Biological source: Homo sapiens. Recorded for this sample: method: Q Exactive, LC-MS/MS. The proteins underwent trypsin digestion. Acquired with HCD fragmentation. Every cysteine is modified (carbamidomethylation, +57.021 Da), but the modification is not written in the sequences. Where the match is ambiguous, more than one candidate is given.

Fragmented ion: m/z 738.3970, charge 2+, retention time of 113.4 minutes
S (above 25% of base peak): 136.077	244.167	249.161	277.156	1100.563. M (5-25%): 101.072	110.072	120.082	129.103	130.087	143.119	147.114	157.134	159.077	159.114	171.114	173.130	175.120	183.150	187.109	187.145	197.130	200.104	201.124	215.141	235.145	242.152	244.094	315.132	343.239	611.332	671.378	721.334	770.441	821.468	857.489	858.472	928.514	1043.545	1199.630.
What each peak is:
147.114,y1
244.167,y2
671.378,y6
770.441,y7
928.514,y9
1043.545,y10
1100.563,y11
1199.630,y12
277.156,b2
129.103,y1-H2O
130.087,y1-NH3
249.161,a2
143.119,VA-CO internal
159.077,AS internal
159.114,SV-CO internal
171.114,VA internal
187.109,SV internal
200.104,AQ internal
244.094,QD internal
315.132,AQD internal
101.072,immonium Q
136.077,immonium Y
Sequences that fit:
* IYVGN[+0.9840]ASVAQDIPK (almost certain, 99%)
Calculated monoisotopic mass: 1474.7668 Da | Mass error: +8.6 ppm | Source protein: Dual specificity protein phosphatase 3 (DUSP3, P51452) | Residues: 37-50 | Organism: Homo sapiens | Measured neutral mass: 1474.779 Da | Order not fixed by the main ion series: I1-Y2, A6-S7, A9-I12